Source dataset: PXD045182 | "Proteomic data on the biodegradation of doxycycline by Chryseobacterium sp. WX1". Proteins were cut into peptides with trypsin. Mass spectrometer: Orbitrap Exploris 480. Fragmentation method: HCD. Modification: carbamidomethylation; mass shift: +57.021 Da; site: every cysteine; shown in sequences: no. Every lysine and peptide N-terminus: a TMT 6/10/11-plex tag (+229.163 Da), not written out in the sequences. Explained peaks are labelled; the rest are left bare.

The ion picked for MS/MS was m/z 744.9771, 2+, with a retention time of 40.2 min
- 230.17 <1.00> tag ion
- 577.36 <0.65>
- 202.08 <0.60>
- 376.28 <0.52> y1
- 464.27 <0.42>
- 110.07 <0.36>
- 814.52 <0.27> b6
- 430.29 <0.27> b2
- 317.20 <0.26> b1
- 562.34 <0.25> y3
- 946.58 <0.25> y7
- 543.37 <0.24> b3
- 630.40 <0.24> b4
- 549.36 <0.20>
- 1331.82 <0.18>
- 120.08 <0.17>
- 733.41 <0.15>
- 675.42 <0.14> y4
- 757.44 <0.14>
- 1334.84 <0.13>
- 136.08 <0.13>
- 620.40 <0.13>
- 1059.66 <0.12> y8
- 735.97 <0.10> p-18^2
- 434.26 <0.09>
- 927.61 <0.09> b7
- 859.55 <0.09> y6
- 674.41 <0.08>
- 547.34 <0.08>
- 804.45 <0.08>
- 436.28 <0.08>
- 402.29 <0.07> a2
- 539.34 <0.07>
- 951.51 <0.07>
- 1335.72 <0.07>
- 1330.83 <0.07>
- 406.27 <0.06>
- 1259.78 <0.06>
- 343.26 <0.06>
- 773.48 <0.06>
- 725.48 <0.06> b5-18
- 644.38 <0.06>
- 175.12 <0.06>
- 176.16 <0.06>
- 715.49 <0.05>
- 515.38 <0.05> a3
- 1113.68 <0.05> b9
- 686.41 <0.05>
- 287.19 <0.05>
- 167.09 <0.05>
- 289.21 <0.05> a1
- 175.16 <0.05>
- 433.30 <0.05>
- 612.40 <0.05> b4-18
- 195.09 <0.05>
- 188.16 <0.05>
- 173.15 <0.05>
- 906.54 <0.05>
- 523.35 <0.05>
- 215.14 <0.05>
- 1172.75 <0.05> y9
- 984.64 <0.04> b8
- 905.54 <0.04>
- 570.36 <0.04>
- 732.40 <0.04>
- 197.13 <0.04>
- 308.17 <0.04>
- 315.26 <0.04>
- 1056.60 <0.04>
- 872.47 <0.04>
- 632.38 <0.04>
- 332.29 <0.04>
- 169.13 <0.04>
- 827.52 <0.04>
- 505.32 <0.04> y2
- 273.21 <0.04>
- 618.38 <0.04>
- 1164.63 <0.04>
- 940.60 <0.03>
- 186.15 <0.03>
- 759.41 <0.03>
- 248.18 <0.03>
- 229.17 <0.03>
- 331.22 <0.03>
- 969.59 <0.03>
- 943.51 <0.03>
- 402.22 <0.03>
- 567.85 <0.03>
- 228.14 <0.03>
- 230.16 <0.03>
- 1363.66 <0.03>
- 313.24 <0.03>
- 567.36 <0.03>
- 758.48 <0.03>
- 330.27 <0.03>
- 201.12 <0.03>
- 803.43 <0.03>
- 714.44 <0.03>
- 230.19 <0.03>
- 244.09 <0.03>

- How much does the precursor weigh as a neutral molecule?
  Multiplying (m/z − 1.00728) by 2 gives a neutral mass of 1487.940 Da.

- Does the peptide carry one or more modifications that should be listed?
  Modifications to report: none.

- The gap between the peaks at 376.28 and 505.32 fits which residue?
  The observed gap, 129.04, agrees with the residue mass of glutamate (E), 129.04.

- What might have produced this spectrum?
  1) SLISIAIGEK: near certain, 99%

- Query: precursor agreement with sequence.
  Theory gives m/z 744.9737; the error is then +4.5 ppm.

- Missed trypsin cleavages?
  No, none.

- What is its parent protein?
  UvrABC system protein B (uvrB, A0A1Z3W6K2, Chryseobacterium indologenes), residues 156 to 165; it is shared, with other genes numbering 1.

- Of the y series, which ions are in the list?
  y1, y2, y3, y4, y6, y7, y8 and y9.